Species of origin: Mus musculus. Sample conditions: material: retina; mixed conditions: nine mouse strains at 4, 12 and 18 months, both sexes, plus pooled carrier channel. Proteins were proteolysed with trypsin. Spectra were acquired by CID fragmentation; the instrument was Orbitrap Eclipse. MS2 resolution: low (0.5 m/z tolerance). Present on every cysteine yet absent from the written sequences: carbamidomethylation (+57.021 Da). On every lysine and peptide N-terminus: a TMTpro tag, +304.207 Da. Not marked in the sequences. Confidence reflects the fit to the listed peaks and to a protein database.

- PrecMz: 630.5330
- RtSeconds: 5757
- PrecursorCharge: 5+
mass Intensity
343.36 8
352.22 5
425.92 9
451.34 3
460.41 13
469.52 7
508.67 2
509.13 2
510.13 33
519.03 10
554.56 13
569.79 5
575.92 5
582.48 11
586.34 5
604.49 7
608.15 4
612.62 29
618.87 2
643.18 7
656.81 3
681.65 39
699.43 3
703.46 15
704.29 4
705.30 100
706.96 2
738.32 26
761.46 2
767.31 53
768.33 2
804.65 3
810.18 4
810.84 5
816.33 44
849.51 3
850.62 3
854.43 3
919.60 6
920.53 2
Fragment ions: 425.92: b5++; 451.34: y1+; 519.03: b7++; 554.56: b8++; 582.48: y7++; 586.34: b3-H2O+; 604.49: b3+; 681.65: y15+++; 703.46: b4+; 704.29: b4+ M+1; 705.30: y16+++; 738.32: y17+++; 767.31: y18+++; 816.33: y19+++; 919.60: b6-H2O+; 920.53: b6-H2O+ M+1
Proposed peptide: VVTVFSVADGYSENNVFYGHHAK
How sure: confident
Other candidates: n/a
Intensity explained: 69%
Bond coverage: 8 of 22
From protein: WD repeat-containing protein 1 (Wdr1, O88342)
Location: 512-534
Measured neutral mass: 3147.629 Da